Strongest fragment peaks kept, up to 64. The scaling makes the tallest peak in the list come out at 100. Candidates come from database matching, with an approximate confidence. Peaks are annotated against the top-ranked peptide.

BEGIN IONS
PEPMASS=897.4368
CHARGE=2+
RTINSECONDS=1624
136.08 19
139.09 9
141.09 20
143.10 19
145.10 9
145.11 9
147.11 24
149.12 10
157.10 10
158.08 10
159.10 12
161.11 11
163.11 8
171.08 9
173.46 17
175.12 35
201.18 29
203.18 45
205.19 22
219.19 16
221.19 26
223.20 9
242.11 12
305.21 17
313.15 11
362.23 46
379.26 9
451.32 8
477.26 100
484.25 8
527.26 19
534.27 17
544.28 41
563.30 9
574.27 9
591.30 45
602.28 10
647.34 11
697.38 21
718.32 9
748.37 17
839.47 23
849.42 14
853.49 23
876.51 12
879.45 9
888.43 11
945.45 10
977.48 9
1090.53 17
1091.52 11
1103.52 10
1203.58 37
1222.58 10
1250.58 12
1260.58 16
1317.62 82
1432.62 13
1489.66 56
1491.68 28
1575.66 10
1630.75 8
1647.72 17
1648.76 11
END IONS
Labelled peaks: y1 = 175.12, y6 = 544.28, y8 = 748.37, y9 = 849.42, y11 = 977.48, y12 = 1090.53, y13 = 1203.58, y13^2 = 602.28, y14 = 1260.58, y15 = 1317.62, y16 = 1432.62, b1 = 362.23, b2 = 477.26, b3 = 534.27, b4 = 591.30, b8 = 945.45, b10 = 1103.52, b11 = 1250.58, b14 = 1491.68, y6-NH3 = 527.26, a4 = 563.30, a11 = 1222.58, precursor-H2O^2 = 888.43, int. GP[Oxidation] = 171.08, int. P[Oxidation]GA = 242.11, int. P[Oxidation]GAA = 313.15
Assignment: [iTRAQ8plex]-GDGGP[Oxidation]P[Oxidation]GATGFP[Oxidation]GAAGR 75%

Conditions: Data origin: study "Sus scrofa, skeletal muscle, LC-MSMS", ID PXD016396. Biological source: Sus scrofa domesticus. Sample conditions: run type: fraction series; strain: Duroc x Landrace x Large White crossbred; material: longissimus dorsi skeletal muscle; multiplexed diets: control (1.31% lysine), lysine deficiency (0.83% lysine), lysine rescue, pooled reference; fraction: 10. The proteins underwent trypsin digestion. Note that the data were acquired on Orbitrap Fusion with HCD fragmentation.